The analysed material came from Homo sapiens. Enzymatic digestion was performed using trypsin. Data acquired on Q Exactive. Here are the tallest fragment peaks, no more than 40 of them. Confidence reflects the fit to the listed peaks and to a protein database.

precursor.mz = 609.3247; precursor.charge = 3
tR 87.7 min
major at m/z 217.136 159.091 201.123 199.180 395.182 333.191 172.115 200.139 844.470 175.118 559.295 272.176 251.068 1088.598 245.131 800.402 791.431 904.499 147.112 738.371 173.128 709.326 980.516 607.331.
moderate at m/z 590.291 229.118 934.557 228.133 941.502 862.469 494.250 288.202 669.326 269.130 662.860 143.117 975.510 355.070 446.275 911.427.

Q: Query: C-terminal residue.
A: K, that is, lysine.

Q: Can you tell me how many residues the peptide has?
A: It contains 15 residues.

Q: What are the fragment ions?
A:
147.11 → y1
333.19 → y2
446.28 → y3
844.47 → y7
975.51 → y8
1088.60 → y9
662.86 → y11++
791.43 → y13++
245.13 → b2
738.37 → b6
217.14 → a2
395.18 → internal AWH
494.25 → internal AWHV
159.09 → imm(W)

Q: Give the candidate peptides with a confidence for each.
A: MLAWHVLMGNQVIWK
Reliability: almost certain, 99%

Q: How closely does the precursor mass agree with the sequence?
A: Expected m/z 609.3250; deviation -0.5 ppm.

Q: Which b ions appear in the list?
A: b2 and b6.

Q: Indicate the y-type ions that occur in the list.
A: y1, y2, y3, y7, y8, y9, y11 and y13.